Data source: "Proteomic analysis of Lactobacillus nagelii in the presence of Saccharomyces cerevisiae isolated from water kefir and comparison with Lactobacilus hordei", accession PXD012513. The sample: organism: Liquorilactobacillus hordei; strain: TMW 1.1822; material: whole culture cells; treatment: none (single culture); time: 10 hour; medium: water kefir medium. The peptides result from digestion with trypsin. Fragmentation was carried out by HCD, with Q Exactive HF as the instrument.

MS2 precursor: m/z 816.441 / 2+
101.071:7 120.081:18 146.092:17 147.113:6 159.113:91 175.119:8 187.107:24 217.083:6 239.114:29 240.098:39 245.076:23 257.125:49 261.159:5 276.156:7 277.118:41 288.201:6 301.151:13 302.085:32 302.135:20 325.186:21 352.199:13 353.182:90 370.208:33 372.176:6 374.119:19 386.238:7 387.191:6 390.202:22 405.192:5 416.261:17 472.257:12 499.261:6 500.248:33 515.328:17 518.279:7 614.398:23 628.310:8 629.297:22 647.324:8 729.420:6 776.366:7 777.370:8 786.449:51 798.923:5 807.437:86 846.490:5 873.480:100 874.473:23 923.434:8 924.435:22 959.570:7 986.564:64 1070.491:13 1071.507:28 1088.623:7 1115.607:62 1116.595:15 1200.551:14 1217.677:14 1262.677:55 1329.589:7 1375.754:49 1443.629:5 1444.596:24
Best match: QQLFELSGDVVQLR
ID confidence: 99%
Competing matches: none
Modifications: none
Chemical formula: C72H118N20O23
Explained intensity: 64%
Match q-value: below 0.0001
Taxon: Liquorilactobacillus hordei
Precursor neutral mass: 1630.867 Da
Peak labels:
mz,ion
175.119,y1
288.201,y2
416.261,y3
515.328,y4
614.398,y5
729.420,y6
786.449,y7
873.480,y8
986.564,y9
1115.607,y10
1262.677,y11
1375.754,y12
257.125,b2
370.208,b3
239.114,b2-18
240.098,b2-17
352.199,b3-18
353.182,b3-17
500.248,b4-17
628.310,b5-18
629.297,b5-17
101.071,a1
807.437,parent-18^2
261.159,internal LF
277.118,internal FE
390.202,internal LFE
120.081,immonium F
Probably co-isolated: SVDEEFFEELEEK (2+), giving y1 147.113, b2 187.107, y2 276.156, b3 302.135, y4 518.279, y5 647.324, y6 776.366, y7 923.434